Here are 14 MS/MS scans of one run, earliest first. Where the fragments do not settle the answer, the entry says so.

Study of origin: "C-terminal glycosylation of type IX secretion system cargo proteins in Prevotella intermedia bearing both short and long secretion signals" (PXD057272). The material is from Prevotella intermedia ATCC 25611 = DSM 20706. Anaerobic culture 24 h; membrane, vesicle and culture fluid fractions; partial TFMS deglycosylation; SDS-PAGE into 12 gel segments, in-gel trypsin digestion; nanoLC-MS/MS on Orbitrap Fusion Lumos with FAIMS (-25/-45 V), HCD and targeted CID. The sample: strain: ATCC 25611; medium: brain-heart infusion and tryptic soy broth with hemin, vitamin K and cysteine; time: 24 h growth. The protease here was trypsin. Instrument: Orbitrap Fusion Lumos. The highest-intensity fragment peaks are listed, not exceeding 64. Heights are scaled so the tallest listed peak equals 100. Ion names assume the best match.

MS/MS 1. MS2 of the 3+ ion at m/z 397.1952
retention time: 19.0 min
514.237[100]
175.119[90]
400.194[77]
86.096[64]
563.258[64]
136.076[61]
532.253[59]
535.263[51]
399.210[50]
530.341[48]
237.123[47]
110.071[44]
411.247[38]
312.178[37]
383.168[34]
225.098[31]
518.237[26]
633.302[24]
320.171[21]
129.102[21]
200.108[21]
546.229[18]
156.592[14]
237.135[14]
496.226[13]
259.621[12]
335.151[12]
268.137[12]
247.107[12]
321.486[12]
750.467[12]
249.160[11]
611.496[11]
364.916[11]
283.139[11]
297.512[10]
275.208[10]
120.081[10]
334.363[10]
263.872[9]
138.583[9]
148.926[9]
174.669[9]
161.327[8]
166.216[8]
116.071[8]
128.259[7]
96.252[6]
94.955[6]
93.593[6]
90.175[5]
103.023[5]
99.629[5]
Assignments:
* 175.119 = y1
* 312.178 = y2
* 156.592 = y2^2+
* 399.210 = y3
* 200.108 = y3^2+
* 514.237 = y4
* 400.194 = b3
* 563.258 = b4
* 496.226 = y4-18
* 383.168 = b3-17
* 546.229 = b4-17
* 535.263 = a4
* 225.098 = internal SH
* 86.096 = imm. L/I
* 110.071 = imm. H
* 136.076 = imm. Y
What it could be:
1) QRDYIDSHR	99%
Modified residues: none | Calculated monoisotopic mass: 1188.5636 Da | Backbone bonds with an ion: 6 of 8

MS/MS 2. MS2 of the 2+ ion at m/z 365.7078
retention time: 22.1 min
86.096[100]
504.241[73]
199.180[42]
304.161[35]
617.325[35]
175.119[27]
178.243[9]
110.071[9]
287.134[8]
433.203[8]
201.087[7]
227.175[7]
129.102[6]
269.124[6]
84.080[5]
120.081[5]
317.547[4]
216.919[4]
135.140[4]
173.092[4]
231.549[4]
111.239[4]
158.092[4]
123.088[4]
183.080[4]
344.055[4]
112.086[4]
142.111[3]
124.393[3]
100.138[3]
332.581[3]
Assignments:
* 504.241 = y5
* 617.325 = y6
* 227.175 = b2
* 129.102 = y1-18
* 199.180 = a2
* 84.080 = imm. K-17
* 86.096 = imm. L/I
What it could be:
1) LLDANGK	75%

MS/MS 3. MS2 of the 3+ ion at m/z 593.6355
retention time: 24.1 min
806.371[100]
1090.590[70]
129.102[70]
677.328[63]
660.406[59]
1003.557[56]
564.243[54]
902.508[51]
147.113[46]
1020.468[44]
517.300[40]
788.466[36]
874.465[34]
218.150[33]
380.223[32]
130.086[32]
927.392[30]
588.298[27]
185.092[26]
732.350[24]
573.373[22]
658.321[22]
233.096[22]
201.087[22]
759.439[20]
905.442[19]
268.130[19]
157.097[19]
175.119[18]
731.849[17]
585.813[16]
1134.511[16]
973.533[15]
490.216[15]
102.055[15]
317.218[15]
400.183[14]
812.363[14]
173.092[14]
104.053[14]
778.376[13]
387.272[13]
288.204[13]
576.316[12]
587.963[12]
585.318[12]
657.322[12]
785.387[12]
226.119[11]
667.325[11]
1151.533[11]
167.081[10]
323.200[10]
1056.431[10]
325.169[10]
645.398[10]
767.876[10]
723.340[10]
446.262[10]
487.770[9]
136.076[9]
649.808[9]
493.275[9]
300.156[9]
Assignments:
* 147.113 = y1
* 218.150 = y2
* 317.218 = y3
* 446.262 = y4
* 517.300 = y5
* 645.398 = y6
* 323.200 = y6^2+
* 759.439 = y7
* 380.223 = y7^2+
* 874.465 = y8
* 973.533 = y9
* 564.243 = b4
* 677.328 = b5
* 806.371 = b6
* 905.442 = b7
* 1020.468 = b8
* 1134.511 = b9
* 667.325 = b11^2+
* 731.849 = b12^2+
* 129.102 = y1-18
* 130.086 = y1-17
* 658.321 = b11-18^2+
* 723.340 = b12-17^2+
* 778.376 = a6
* 587.963 = parent-17^3+
* 173.092 = internal AE-28
* 201.087 = internal AE
* 300.156 = internal AEV
* 102.055 = imm. E
* 136.076 = imm. Y
* 732.350 = b12^2+ M+1
What it could be:
1) YRDEIEVDNKAEVAK	99%
Modified residues: none | Calculated monoisotopic mass: 1777.8846 Da | Backbone bonds with an ion: 11 of 14

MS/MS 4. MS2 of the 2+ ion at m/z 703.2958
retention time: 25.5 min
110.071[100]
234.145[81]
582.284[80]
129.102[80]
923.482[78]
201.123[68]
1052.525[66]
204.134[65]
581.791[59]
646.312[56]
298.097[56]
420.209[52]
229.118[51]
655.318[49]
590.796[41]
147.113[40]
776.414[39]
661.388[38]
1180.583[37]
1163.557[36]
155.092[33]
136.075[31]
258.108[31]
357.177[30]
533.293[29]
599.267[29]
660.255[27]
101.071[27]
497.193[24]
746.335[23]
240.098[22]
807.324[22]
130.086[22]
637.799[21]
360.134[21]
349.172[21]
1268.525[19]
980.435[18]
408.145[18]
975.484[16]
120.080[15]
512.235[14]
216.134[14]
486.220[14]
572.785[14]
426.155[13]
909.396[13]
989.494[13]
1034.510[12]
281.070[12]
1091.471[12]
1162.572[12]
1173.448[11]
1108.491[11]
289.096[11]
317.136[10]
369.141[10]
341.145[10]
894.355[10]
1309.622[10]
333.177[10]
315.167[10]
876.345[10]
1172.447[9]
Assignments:
* 147.113 = y1
* 234.145 = y2
* 349.172 = y3
* 512.235 = y4
* 599.267 = y5
* 746.335 = y6
* 909.396 = y7
* 980.435 = y8
* 1108.491 = y9
* 1268.525 = y10
* 298.097 = b2
* 426.155 = b3
* 497.193 = b4
* 660.255 = b5
* 807.324 = b6
* 894.355 = b7
* 1172.447 = b9
* 129.102 = y1-18
* 130.086 = y1-17
* 216.134 = y2-18
* 1091.471 = y9-17
* 408.145 = b3-18
* 876.345 = b7-18
* 360.134 = internal C[Carbamidomethyl]QA
* 101.071 = imm. Q
* 110.071 = imm. H
* 120.080 = imm. F
* 136.075 = imm. Y
* 1173.448 = b9 M+1
What it could be:
1) HC[Carbamidomethyl]QAYFSYDSK	99%
Modified residues: carbamidomethylation on C2 | Calculated monoisotopic mass: 1404.5769 Da | Backbone bonds with an ion: 10 of 10

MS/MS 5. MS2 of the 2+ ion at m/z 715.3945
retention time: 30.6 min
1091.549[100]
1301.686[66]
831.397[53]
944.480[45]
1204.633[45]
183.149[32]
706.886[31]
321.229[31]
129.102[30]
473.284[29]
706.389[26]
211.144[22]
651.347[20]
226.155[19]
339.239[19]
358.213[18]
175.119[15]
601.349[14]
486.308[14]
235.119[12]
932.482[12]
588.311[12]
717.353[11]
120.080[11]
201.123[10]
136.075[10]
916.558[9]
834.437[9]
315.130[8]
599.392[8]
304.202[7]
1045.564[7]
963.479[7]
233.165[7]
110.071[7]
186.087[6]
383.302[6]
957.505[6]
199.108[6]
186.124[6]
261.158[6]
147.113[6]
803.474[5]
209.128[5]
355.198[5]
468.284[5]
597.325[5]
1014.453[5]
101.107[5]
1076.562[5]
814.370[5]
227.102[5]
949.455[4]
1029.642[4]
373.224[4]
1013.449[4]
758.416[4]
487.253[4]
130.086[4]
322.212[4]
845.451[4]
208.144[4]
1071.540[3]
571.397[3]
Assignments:
* 175.119 = y1
* 473.284 = y4
* 588.311 = y5
* 717.353 = y6
* 831.397 = y7
* 944.480 = y8
* 1091.549 = y9
* 1204.633 = y10
* 1301.686 = y11
* 651.347 = y11^2+
* 226.155 = b2
* 339.239 = b3
* 486.308 = b4
* 599.392 = b5
* 957.505 = b8
* 1071.540 = b9
* 814.370 = y7-17
* 208.144 = b2-18
* 209.128 = b2-17
* 321.229 = b3-18
* 322.212 = b3-17
* 101.107 = a1
* 571.397 = a5
* 706.389 = parent-18^2+
* 706.886 = parent-17^2+
* 183.149 = internal PI-28
* 211.144 = internal PI
* 233.165 = internal IF-28
* 261.158 = internal IF
* 358.213 = internal PIF
* 120.080 = imm. F
What it could be:
1) KPIFINEDNIAR	99%
Modified residues: none | Calculated monoisotopic mass: 1428.7725 Da | Backbone bonds with an ion: 10 of 11

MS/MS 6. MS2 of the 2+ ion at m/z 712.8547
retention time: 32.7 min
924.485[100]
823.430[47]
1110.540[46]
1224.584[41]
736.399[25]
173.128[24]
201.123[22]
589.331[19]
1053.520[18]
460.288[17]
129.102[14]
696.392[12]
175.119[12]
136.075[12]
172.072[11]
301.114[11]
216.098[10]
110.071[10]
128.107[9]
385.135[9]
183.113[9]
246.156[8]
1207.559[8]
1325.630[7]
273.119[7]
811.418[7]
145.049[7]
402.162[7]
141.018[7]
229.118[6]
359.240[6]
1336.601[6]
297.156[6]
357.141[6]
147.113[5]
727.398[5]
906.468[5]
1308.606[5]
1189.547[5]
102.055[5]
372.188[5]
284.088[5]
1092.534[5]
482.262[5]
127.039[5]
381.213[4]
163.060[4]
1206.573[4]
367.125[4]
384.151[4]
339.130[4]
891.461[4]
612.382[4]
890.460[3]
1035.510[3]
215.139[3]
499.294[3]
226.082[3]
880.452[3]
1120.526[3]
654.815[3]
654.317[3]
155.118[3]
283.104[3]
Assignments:
* 175.119 = y1
* 246.156 = y2
* 359.240 = y3
* 460.288 = y4
* 589.331 = y5
* 736.399 = y6
* 823.430 = y7
* 924.485 = y8
* 1053.520 = y9
* 1110.540 = y10
* 1224.584 = y11
* 1325.630 = y12
* 201.123 = b2
* 372.188 = b4
* 906.468 = y8-18
* 1035.510 = y9-18
* 1092.534 = y10-18
* 1206.573 = y11-18
* 1207.559 = y11-17
* 1308.606 = y12-17
* 654.317 = y12-18^2+
* 183.113 = b2-18
* 297.156 = b3-18
* 173.128 = a2
* 172.072 = internal NG
* 215.139 = internal TL
* 216.098 = internal TN
* 273.119 = internal TNG
* 283.104 = internal NGE-18
* 301.114 = internal NGE
* 402.162 = internal TNGE
* 102.055 = imm. E
* 654.815 = y12-18^2+ M+1
What it could be:
1) VTNGETSFETLAR	99%
Modified residues: none | Calculated monoisotopic mass: 1423.6943 Da | Backbone bonds with an ion: 12 of 12

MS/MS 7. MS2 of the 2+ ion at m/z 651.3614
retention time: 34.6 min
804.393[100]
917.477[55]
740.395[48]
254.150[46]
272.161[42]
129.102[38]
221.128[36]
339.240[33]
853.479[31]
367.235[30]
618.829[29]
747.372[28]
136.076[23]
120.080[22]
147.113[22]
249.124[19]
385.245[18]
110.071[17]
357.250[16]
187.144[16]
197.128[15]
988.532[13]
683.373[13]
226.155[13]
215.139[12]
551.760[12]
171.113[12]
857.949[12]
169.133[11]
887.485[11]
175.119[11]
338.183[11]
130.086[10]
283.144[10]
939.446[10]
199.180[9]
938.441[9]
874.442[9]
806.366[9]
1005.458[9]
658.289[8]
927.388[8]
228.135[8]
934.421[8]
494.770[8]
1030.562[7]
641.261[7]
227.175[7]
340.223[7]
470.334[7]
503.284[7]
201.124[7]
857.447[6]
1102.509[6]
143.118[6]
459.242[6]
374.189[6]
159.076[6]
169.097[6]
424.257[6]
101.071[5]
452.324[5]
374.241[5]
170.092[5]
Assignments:
* 147.113 = y1
* 374.241 = y3
* 503.284 = y4
* 747.372 = y6
* 374.189 = y6^2+
* 804.393 = y7
* 917.477 = y8
* 459.242 = y8^2+
* 1030.562 = y9
* 171.113 = b2
* 272.161 = b3
* 385.245 = b4
* 129.102 = y1-18
* 130.086 = y1-17
* 683.373 = y6-64
* 740.395 = y7-64
* 853.479 = y8-64
* 254.150 = b3-18
* 367.235 = b4-18
* 143.118 = a2
* 357.250 = a4
What it could be:
1) LGTIIGPM[Oxidation]ENIK	99%
Modified residues: oxidation on M8 | Calculated monoisotopic mass: 1300.7061 Da | Backbone bonds with an ion: 8 of 11

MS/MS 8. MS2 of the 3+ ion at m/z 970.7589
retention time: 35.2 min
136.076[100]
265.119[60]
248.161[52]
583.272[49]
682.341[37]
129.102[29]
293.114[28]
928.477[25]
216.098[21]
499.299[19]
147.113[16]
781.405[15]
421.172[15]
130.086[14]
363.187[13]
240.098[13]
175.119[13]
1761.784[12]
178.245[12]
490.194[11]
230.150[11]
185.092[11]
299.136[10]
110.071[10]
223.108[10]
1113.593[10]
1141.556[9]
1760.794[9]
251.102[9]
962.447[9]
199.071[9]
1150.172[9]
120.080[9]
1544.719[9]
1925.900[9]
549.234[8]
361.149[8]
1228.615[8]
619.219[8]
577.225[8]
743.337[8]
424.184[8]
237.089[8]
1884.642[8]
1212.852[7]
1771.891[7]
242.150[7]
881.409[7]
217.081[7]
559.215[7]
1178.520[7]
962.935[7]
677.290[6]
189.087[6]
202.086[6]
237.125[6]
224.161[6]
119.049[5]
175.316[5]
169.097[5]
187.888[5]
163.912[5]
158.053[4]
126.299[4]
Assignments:
* 147.113 = y1
* 248.161 = y2
* 363.187 = y3
* 583.272 = y5
* 682.341 = y6
* 781.405 = y7
* 928.477 = y8
* 1113.593 = y10
* 1228.615 = y11
* 1544.719 = y14
* 1760.794 = y16
* 293.114 = b2
* 421.172 = b3
* 129.102 = y1-18
* 130.086 = y1-17
* 230.150 = y2-18
* 490.194 = b4-18
* 265.119 = a2
* 189.087 = internal SE-28
* 199.071 = internal SE-18
* 216.098 = internal QS
* 217.081 = internal SE
* 223.108 = internal SY-28
* 251.102 = internal SY
* 120.080 = imm. F
* 136.076 = imm. Y
* 1761.784 = y16 M+1
What it could be:
1) YEQSYNTTYSENSDDGKFVVGYDTK	99%
Modified residues: none | Calculated monoisotopic mass: 2909.2515 Da | Backbone bonds with an ion: 13 of 24

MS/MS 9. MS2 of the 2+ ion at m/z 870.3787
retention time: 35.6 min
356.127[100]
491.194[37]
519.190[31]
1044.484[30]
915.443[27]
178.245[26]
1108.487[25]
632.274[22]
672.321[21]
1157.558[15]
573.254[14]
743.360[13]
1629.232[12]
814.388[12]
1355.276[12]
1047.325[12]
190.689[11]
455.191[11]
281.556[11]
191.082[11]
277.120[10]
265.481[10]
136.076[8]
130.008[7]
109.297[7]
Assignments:
* 573.254 = y5
* 1108.487 = y10
* 356.127 = b3
* 519.190 = b4
* 632.274 = b5
* 672.321 = y6-64
* 743.360 = y7-64
* 814.388 = y8-64
* 915.443 = y9-64
* 1044.484 = y10-64
* 191.082 = b2-18
* 455.191 = b4-64
* 491.194 = a4
* 136.076 = imm. Y
What it could be:
1) [Gln->pyro-Glu]-QPM[Oxidation]YLETAAYGHM[Oxidation]GR	90%
Modified residues: cyclisation to pyroglutamate on the N-terminus, oxidation on M3 and oxidation on M13 | Calculated monoisotopic mass: 1738.7443 Da | Backbone bonds with an ion: 4 of 14

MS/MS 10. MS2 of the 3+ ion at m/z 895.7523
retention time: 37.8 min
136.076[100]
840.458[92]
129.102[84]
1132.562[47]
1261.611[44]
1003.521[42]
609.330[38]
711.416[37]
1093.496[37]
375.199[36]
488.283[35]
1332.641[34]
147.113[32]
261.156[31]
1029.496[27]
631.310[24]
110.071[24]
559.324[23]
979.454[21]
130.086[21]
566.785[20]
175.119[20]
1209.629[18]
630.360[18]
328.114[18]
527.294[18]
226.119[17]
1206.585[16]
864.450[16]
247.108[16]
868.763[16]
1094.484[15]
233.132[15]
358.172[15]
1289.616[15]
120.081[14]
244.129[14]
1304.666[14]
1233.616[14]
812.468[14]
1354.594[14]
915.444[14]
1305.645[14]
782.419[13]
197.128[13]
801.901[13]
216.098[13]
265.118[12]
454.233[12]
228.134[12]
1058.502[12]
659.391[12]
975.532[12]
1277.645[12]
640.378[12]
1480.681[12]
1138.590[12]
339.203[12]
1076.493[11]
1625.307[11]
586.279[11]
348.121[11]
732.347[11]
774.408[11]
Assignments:
* 147.113 = y1
* 261.156 = y2
* 375.199 = y3
* 488.283 = y4
* 559.324 = y5
* 630.360 = y6
* 979.454 = y9
* 1093.496 = y10
* 1206.585 = y11
* 527.294 = b4
* 640.378 = b5
* 711.416 = b6
* 840.458 = b7
* 1003.521 = b8
* 1132.562 = b9
* 566.785 = b9^2+
* 1261.611 = b10
* 631.310 = b10^2+
* 1332.641 = b11
* 129.102 = y1-18
* 130.086 = y1-17
* 244.129 = y2-17
* 358.172 = y3-17
* 1029.496 = y10-64
* 1289.616 = y12-64
* 812.468 = a7
* 975.532 = a8
* 1233.616 = a10
* 228.134 = internal LN
* 348.121 = internal EAM[Oxidation]
* 136.076 = imm. Y
What it could be:
1) LRQELAEYEEAM[Oxidation]LNDSM[Oxidation]AALNNK	99%
Modified residues: oxidation on M12 and oxidation on M17 | Calculated monoisotopic mass: 2684.2422 Da | Backbone bonds with an ion: 17 of 22

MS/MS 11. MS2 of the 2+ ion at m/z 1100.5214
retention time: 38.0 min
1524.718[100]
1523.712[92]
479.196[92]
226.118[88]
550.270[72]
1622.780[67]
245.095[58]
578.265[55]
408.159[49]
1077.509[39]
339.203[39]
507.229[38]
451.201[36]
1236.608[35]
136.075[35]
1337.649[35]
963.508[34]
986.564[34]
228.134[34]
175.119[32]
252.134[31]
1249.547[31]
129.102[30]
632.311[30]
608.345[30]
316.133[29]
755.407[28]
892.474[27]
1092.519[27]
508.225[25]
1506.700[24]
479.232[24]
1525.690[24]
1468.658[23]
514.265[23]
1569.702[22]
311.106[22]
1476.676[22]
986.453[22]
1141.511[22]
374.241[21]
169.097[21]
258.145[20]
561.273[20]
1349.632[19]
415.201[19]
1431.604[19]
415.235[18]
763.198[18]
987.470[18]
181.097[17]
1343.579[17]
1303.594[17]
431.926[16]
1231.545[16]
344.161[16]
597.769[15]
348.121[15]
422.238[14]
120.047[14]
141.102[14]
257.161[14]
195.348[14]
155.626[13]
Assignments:
* 374.241 = y3
* 608.345 = y5
* 755.407 = y6
* 892.474 = y7
* 963.508 = y8
* 1236.608 = y11
* 1337.649 = y12
* 1523.712 = y14
* 1622.780 = y15
* 169.097 = b2
* 316.133 = b3
* 479.196 = b4
* 578.265 = b5
* 129.102 = y1-18
* 257.161 = y2-18
* 258.145 = y2-17
* 252.134 = b3-64
* 415.201 = b4-64
* 514.265 = b5-64
* 141.102 = a2
* 451.201 = a4
* 550.270 = a5
* 408.159 = internal PM[Oxidation]Y
* 507.229 = internal PM[Oxidation]YV
* 136.075 = imm. Y
* 1524.718 = y14 M+1
What it could be:
1) APM[Oxidation]YVVGETTGDAHFSFVQK	99%
Modified residues: oxidation on M3 | Calculated monoisotopic mass: 2199.0307 Da | Backbone bonds with an ion: 12 of 19

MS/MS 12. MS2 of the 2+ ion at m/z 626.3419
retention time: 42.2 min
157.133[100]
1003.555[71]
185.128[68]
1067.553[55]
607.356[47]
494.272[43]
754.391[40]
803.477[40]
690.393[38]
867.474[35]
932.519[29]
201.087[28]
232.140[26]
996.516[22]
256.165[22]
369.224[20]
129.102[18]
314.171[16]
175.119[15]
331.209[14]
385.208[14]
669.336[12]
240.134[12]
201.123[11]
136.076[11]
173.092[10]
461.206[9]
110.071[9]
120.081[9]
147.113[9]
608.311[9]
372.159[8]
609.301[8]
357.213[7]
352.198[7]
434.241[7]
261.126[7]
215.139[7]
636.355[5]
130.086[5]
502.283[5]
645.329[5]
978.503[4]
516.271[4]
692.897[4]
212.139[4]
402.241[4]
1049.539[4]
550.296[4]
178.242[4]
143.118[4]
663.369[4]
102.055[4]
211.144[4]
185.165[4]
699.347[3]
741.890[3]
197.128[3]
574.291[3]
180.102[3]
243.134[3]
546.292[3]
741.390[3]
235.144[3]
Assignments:
* 175.119 = y1
* 232.140 = y2
* 331.209 = y3
* 494.272 = y4
* 607.356 = y5
* 754.391 = y6
* 867.474 = y7
* 434.241 = y7^2+
* 996.516 = y8
* 1067.553 = y9
* 185.128 = b2
* 256.165 = b3
* 385.208 = b4
* 645.329 = b6
* 690.393 = y6-64
* 803.477 = y7-64
* 402.241 = y7-64^2+
* 932.519 = y8-64
* 978.503 = y8-18
* 1003.555 = y9-64
* 1049.539 = y9-18
* 157.133 = a2
* 357.213 = a4
* 173.092 = internal AE-28
* 201.087 = internal AE
* 215.139 = internal EL-28
* 243.134 = internal EL
* 261.126 = internal LM[Oxidation]
* 314.171 = internal IAE
* 461.206 = internal AELM[Oxidation]
* 102.055 = imm. E
* 136.076 = imm. Y
What it could be:
1) AIAELM[Oxidation]IYVGR	99%
Modified residues: oxidation on M6 | Calculated monoisotopic mass: 1250.6693 Da | Backbone bonds with an ion: 9 of 10

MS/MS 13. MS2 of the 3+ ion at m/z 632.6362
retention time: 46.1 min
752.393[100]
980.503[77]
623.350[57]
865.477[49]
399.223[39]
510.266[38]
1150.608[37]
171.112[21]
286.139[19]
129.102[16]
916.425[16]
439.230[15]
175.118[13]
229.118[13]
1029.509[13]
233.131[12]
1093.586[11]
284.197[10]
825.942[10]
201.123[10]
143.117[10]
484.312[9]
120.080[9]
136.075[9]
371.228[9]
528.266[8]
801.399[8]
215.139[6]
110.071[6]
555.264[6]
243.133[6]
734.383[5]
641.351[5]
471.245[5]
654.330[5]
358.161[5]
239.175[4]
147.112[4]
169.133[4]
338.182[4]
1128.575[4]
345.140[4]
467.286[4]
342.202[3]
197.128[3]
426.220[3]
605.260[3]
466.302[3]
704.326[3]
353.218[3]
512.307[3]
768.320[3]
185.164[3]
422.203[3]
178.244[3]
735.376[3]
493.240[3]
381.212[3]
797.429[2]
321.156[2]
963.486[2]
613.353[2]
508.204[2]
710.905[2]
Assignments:
* 175.118 = y1
* 426.220 = y3
* 555.264 = y4
* 654.330 = y5
* 801.399 = y6
* 916.425 = y7
* 1029.509 = y8
* 1128.575 = y9
* 605.260 = b5
* 768.320 = b6
* 197.128 = b2-64
* 704.326 = b6-64
* 233.131 = a2
* 110.071 = imm. H
* 120.080 = imm. F
* 136.075 = imm. Y
What it could be:
1) M[Oxidation]ISEQYVIDFVENHR	90%
Modified residues: oxidation on M1 | Calculated monoisotopic mass: 1894.8883 Da | Backbone bonds with an ion: 9 of 14
Another precursor seems to contribute: LGLDIEIATYR, charge 2, m/z 632.35; its peaks: b2 171.112, b3 284.197, y2 338.182, b4 399.223, y3 439.230, y4 510.266, b5 512.307, y5 623.350, b6 641.351, y6 752.393, y7 865.477, y8 980.503, y9 1093.586, y10 1150.608

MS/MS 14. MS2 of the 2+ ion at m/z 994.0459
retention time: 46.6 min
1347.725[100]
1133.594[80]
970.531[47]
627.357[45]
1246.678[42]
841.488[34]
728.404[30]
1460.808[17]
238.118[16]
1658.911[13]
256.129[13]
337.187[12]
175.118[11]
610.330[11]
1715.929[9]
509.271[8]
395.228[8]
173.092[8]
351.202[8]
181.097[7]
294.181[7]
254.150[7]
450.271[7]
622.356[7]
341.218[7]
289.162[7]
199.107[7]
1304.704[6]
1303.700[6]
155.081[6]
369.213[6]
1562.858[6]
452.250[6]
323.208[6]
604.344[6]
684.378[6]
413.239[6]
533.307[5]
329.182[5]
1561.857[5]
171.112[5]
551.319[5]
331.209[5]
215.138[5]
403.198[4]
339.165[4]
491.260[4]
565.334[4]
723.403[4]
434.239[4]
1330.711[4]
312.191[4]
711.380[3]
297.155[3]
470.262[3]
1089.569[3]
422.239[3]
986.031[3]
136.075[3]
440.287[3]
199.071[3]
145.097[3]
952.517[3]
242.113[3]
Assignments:
* 175.118 = y1
* 331.209 = y3
* 627.357 = y6
* 728.404 = y7
* 841.488 = y8
* 970.531 = y9
* 1133.594 = y10
* 1246.678 = y11
* 1347.725 = y12
* 1460.808 = y13
* 1561.857 = y14
* 1658.911 = y15
* 1715.929 = y16
* 173.092 = b2
* 329.182 = b4
* 610.330 = y6-17
* 711.380 = y7-17
* 952.517 = y9-18
* 155.081 = b2-18
* 254.150 = b3-18
* 509.271 = b6-18
* 622.356 = b7-18
* 723.403 = b8-18
* 145.097 = a2
* 171.112 = internal PT-28
* 181.097 = internal PT-18
* 199.107 = internal PT
* 215.138 = internal TI
* 238.118 = internal GPT-18
* 256.129 = internal GPT
* 294.181 = internal PTI-18
* 297.155 = internal PAQ
* 312.191 = internal PTI
* 369.213 = internal GPTI
* 413.239 = internal PTIT
* 136.075 = imm. Y
* 1562.858 = y14 M+1
What it could be:
1) ATVGPTITLYEITPAQGVR	99%
Modified residues: none | Calculated monoisotopic mass: 1986.0786 Da | Backbone bonds with an ion: 14 of 18